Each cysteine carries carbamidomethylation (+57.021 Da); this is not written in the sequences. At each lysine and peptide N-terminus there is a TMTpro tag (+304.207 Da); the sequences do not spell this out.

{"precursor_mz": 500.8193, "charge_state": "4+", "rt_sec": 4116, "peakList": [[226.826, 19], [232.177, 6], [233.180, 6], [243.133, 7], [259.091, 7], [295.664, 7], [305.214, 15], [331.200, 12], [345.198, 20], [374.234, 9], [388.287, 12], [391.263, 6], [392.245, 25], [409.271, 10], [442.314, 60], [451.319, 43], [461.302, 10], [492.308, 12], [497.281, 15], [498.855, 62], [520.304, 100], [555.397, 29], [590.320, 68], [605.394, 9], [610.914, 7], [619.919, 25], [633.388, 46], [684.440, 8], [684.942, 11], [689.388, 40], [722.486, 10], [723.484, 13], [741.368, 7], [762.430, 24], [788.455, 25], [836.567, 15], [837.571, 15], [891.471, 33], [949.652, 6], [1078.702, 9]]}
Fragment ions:
ion	m/z
y(1) +K	451.319
y(2)(2+) +K	442.314
y(3)(2+) +I	498.855
y(4)(2+) +I	555.397
y(5)(2+) +E	619.919
y(6)(2+) +E	684.440
b(1) +S	392.245
b(2) +Q	520.304
b(3) +L	633.388
b(4) +E	762.430
b(5) +E	891.471
y(5)-H2O(2+)	610.914
a(2)	492.308
a(3)	605.394
internal-LE	243.133
internal-EE	259.091
intact tag	305.214
y(6)(2+)+i	684.942
Proposed peptides: {"SQLEEIIKK": 0.99}
Molecular formula: C72[13C]21H161N15[15N]6O25
Monoisotopic mass: 1999.2499 Da
Precursor mass error: -0.9 ppm
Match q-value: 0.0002
Stretches of unproven order: none

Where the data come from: Protease: trypsin. The peptides were measured on Orbitrap Fusion Lumos.